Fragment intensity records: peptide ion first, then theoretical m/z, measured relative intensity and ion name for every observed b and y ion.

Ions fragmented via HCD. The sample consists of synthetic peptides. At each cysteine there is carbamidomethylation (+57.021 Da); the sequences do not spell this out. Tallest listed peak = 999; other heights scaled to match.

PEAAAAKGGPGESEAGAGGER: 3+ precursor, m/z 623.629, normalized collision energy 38
175.119 252 y1
227.103 999 b2
298.140 650 b3
361.183 59 y3
369.177 231 b4
418.204 330 y4
440.214 135 b5
489.242 167 y5
511.251 99 b6
518.757 31 b12²⁺
546.263 793 y6
558.749 102 y12²⁺
562.273 28 b13²⁺
587.260 35 y13²⁺
617.300 795 y7
679.818 452 y15²⁺
715.337 224 y16²⁺
746.343 244 y8
750.856 184 y17²⁺
753.389 66 b9
786.374 126 y18²⁺
821.893 252 y19²⁺
833.375 525 y9
886.414 122 y20²⁺
962.417 85 y10
1019.439 168 y11
1036.506 38 b12
1116.492 354 y12
1173.513 278 y13
1230.535 869 y14
1358.630 133 y15
1429.667 60 y16

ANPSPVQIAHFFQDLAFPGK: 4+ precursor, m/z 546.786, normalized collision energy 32
147.113 213 y1
151.097 16 y3²⁺
186.087 166 b2
204.134 143 y2
224.631 26 y4²⁺
301.187 999 y3
448.255 302 y4
467.225 18 b5
519.293 421 y5
566.293 27 b6
573.307 18 y15³⁺
581.804 19 b11²⁺
632.377 39 y6
653.833 33 y11²⁺
655.338 35 b12²⁺
689.351 13 y12²⁺
694.352 40 b7
745.893 19 y13²⁺
747.404 60 y7
776.881 82 b14²⁺
833.423 29 b15²⁺
1022.531 16 y9
1169.599 15 y10

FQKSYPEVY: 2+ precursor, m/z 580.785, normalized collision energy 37
182.081 999 y1
276.134 530 b2
281.150 213 y2
404.229 83 b3
491.261 190 b4
507.245 127 y4
507.251 127 y8²⁺
654.325 269 b5
880.420 180 b7

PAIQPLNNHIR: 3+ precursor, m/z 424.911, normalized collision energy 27
169.097 489 b2
175.119 220 y1
213.135 31 y3²⁺
282.181 111 b3
288.203 145 y2
327.178 68 y5²⁺
383.720 32 y6²⁺
410.240 467 b4
425.262 999 y3
432.246 809 y7²⁺
496.275 31 y8²⁺
507.293 123 b5
539.305 188 y4
552.817 37 y9²⁺
588.336 73 y10²⁺
653.348 538 y5
766.432 111 y6
863.485 794 y7
991.543 63 y8

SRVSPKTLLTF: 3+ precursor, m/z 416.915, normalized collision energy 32
166.086 999 y1
244.140 54 b2
267.134 104 y2
328.198 34 b6²⁺
378.722 71 b7²⁺
430.241 165 b4
435.264 84 b8²⁺
503.303 65 y9²⁺
655.389 186 b6
756.436 67 b7
869.520 34 b8

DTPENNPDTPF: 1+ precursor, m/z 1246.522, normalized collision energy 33
166.086 15 y1
217.082 60 b2
263.139 999 y2
314.135 636 b3
364.187 264 y3
443.177 37 b4
557.220 70 b5
576.266 455 y5
671.263 198 b6
690.309 43 y6
768.316 199 b7
883.343 30 b8
984.391 75 b9
1030.448 76 y9

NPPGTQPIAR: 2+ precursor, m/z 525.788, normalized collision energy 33
175.119 262 y1
212.103 187 b2
246.156 203 y2
309.156 47 b3
366.177 30 b4
420.240 460 y8²⁺
456.293 322 y4
468.767 999 y9²⁺
584.352 103 y5
595.283 27 b6
685.399 54 y6
742.421 201 y7
839.473 860 y8

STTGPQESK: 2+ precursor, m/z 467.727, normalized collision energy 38
147.113 529 y1
189.087 332 b2
234.145 596 y2
294.653 250 y5²⁺
323.164 82 y6²⁺
363.187 235 y3
491.246 160 y4
588.299 837 y5
645.320 999 y6
746.368 661 y7

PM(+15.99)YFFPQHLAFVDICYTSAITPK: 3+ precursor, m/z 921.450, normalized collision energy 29
147.113 336 y1
244.166 949 y2
245.095 790 b2
345.213 554 y3
532.737 918 b8²⁺
555.227 239 b4
589.279 508 b9²⁺
624.797 999 b10²⁺
698.331 551 b11²⁺
702.296 292 b5
805.379 627 b13²⁺
880.477 250 y8
918.472 292 y16²⁺
927.407 467 b7
1040.508 571 y9
1153.592 350 y10
1268.619 516 y11
1367.688 378 y12
1514.756 347 y13
1585.793 385 y14